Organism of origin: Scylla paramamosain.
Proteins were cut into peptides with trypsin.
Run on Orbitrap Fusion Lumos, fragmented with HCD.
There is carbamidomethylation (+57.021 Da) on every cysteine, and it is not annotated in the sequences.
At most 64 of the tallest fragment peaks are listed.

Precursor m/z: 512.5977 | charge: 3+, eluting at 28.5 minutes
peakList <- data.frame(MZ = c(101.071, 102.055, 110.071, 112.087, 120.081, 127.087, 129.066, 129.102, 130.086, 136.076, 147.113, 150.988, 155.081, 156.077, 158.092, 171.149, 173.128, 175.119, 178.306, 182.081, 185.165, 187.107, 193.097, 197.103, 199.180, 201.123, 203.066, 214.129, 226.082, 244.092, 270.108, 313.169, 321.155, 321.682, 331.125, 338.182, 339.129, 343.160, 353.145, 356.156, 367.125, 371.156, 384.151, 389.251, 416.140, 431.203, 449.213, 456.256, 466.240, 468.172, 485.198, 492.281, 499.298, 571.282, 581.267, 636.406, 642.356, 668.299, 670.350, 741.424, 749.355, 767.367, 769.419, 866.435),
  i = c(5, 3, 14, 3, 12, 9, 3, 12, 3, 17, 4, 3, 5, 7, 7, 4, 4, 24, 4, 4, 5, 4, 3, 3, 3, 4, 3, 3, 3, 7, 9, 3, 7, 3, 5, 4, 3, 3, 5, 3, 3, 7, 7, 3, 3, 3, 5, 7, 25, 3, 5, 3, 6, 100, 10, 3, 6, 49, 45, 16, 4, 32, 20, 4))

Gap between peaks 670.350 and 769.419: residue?
The spacing comes out at 99.069. That corresponds to valine (V), residue mass 99.068.

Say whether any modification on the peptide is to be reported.
No, there is none to report.

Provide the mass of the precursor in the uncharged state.
Take the m/z, subtract 1.00728, multiply what remains by 3, and you get 1534.771 Da.

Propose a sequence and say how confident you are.
GRLEDVVVSDQYR [confident, 99%]

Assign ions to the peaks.
175.12 y1 | 338.18 y2 | 466.24 y3 | 581.27 y4 | 668.30 y5 | 767.37 y6 | 866.44 y7 | 214.13 b2 | 456.26 b4 | 571.28 b5 | 670.35 b6 | 769.42 b7 | 158.09 y1-NH3 | 321.16 y2-NH3 | 449.21 y3-NH3 | 749.36 y6-H2O | 197.10 b2-NH3 | 642.36 a6 | 741.42 a7 | 187.11 internal VS | 203.07 internal SD | 244.09 internal DQ | 331.13 internal SDQ | 101.07 Q immonium | 102.06 E immonium | 112.09 R-NH3 immonium | 136.08 Y immonium

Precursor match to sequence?
Theoretical m/z = 512.5986, thus error = -1.8 ppm.

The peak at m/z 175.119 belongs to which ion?
m/z 175.119: y1, the last residue (R), charge 1+.